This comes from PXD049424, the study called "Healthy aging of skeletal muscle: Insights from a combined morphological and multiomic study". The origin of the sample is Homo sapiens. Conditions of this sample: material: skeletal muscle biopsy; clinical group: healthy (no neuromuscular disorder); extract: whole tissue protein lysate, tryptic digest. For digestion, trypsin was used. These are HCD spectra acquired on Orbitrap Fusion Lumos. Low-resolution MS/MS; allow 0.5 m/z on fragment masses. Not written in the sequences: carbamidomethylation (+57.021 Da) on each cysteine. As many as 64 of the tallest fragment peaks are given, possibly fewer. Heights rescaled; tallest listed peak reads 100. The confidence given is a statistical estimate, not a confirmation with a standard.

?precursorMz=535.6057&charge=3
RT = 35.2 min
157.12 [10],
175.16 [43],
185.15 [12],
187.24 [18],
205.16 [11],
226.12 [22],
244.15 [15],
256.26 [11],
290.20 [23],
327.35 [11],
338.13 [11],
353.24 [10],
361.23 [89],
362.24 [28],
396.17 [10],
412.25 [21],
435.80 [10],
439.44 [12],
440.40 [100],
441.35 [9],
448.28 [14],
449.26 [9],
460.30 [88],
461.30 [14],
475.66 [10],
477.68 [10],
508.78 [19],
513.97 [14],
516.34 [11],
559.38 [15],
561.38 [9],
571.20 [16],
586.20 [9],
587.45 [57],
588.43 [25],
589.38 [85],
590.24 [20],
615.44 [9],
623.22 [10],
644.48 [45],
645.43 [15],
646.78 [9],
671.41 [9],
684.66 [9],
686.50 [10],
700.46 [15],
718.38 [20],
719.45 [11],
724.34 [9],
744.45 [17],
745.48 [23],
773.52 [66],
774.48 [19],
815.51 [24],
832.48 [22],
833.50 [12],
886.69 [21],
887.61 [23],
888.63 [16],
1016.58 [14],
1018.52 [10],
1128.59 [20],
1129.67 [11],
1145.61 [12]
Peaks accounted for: 175.16 = y(1) | 290.20 = y(2) | 361.23 = y(3) | 460.30 = y(4) | 589.38 = y(5) | 718.38 = y(6) | 832.48 = y(7) | 1018.52 = y(9) | 327.35 = b(3) | 440.40 = b(4) | 587.45 = b(5) | 644.48 = b(6) | 773.52 = b(7) | 887.61 = b(8) | 1016.58 = b(9) | 508.78 = b(9)(2+) | 1145.61 = b(10) | 623.22 = b(11)(2+) | 362.24 = y(3)+i | 441.35 = b(4)+i | 461.30 = y(4)+i | 588.43 = b(5)+i | 590.24 = y(5)+i | 645.43 = b(6)+i | 719.45 = y(6)+i | 774.48 = b(7)+i | 833.50 = y(7)+i | 888.63 = b(8)+i
Likeliest peptide: RIGIFGENEEVADR
Estimated confidence: 99%
Mods: none
Elemental formula: C68H109N21O24
Calculated monoisotopic mass: 1603.7954 Da
Precursor mass error: -0.1 ppm
Backbone bonds with an ion: 11 of 13
Protein: Sarcoplasmic/endoplasmic reticulum calcium ATPase 1 (ATP2A1, O14983)
Species: Homo sapiens
Observed mass: 1603.795 Da